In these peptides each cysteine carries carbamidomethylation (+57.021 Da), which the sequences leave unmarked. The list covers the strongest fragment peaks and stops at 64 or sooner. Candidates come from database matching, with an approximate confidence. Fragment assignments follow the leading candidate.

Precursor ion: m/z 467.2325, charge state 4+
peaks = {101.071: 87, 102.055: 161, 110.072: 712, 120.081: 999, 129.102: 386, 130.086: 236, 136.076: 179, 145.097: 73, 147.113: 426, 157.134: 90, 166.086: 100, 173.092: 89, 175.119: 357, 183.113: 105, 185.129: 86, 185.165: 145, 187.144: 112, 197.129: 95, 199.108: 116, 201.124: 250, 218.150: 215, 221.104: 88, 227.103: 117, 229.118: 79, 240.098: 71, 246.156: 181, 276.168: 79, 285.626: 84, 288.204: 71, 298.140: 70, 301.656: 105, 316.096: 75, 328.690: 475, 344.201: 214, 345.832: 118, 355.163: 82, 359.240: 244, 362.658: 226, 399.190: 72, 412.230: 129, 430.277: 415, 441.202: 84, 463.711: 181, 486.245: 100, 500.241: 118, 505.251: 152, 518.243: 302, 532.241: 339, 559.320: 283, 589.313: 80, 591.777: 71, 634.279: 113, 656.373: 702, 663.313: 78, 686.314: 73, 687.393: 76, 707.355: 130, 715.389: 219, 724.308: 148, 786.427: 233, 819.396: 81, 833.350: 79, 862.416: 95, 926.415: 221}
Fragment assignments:
  175.119 y1 +R
  246.156 y2 +A
  359.240 y3 +L
  430.277 y4 +A
  559.320 y5 +E
  656.373 y6 +P
  328.690 y6++
  441.202 b3 +M[Oxidation]RH
  221.104 b3++
  285.626 b4++ +E
  399.190 b6++ +VQ
  926.415 b7 +E
  463.711 b7++
  532.241 b8++ +H
  355.163 b8+++
  862.416 b7-CH4SO
  157.134 int AL-CO
  185.129 int AL
  199.108 int PE-CO
  201.124 int EV-CO
  227.103 int PE
  229.118 int EV
  298.140 int PEA
  101.071 Imm-Q
  102.055 Imm-E
  110.072 Imm-H
  120.081 Imm-F
Possible sequences:
- M[Oxidation]RHEVQEHFPEALAR (confidence 99%)
Chemical formula: C80H124N26O24S; Mass error: +0.3 ppm; Matched intensity: 56%; Backbone bonds with an ion: 11 of 14; Neutral mass: 1864.901 Da

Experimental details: Taxonomy: Mus musculus. Sample conditions: strain: T. gondii ME49 expressing GFP and luciferase; material: bone marrow-derived dendritic cells; treatment: Toxoplasma gondii infection; time: 2 h post-infection. The protease used was trypsin. The fragmentation method was HCD, and the measurements were made on Q Exactive HF.